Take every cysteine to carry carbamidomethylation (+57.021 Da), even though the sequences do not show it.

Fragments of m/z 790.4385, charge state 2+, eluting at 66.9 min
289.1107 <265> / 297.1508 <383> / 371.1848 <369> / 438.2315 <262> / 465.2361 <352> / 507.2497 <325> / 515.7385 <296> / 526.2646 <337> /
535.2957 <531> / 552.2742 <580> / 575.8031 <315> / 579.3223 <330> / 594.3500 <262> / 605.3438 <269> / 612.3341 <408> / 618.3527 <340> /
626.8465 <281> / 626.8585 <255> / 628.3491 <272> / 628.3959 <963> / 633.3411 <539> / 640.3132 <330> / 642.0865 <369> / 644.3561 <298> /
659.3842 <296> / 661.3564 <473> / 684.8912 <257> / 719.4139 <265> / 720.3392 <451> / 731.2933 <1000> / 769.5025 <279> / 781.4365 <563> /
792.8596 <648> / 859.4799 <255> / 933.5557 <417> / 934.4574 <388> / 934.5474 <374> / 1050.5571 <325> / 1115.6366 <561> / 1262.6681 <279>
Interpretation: DVLHSWTIPTLGLK
Certainty: 80%
Could also be: other (confidence 20%)
Peaks accounted for:
465.24 → b4
552.27 → b5
575.80 → b10(2+)
618.35 → y11-NH3(2+)
626.86 → y11(2+)
628.40 → y6
720.34 → b6-H2O
781.44 → prec-H2O(2+)
934.46 → b8-H2O
1115.64 → y10

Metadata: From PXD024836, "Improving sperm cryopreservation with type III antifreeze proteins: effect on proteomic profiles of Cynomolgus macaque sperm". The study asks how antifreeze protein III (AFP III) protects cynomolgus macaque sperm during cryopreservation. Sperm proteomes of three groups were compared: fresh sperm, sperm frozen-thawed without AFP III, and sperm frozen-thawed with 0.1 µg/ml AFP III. The sample: organism: Macaca fascicularis; material: sperm. The peptides come from proteins digested with trypsin. Data were collected on timsTOF Pro.